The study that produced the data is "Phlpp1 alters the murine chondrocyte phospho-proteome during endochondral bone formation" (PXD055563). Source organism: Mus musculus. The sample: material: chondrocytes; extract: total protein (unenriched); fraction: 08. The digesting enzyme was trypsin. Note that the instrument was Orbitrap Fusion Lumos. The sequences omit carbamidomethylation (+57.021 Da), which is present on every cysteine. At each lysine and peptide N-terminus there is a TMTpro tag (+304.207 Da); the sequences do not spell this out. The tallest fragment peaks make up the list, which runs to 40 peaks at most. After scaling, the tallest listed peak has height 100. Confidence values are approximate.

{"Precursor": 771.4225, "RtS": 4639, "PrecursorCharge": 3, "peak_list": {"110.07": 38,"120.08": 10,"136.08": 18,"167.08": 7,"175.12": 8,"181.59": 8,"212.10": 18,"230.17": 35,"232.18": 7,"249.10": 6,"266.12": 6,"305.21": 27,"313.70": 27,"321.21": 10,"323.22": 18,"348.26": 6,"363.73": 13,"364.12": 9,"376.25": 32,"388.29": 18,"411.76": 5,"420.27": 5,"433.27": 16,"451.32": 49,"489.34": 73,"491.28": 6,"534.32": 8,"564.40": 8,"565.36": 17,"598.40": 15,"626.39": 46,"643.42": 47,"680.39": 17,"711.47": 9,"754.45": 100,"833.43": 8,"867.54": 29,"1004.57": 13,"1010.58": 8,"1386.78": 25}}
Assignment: ALHQLYYDPNIDNK
Assignment confidence: 0.99
Modifications: only the fixed ones
Chemical formula: C93[13C]14H164N22[15N]4O30
Intensity explained: 64%
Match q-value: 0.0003
Species: Mus musculus
Order not fixed by the main ion series: Y6-D8, P9-I11
Fragment matches:
110.07	H immonium
136.08	Y immonium
212.10	internal-PN
266.12	internal-HQ
305.21	cleaved tag
313.70	b3^2
348.26	a1
376.25	b1
451.32	y1
489.34	b2
565.36	y2
598.40	a3
626.39	b3
680.39	y3
754.45	b4
867.54	b5
1004.57	y6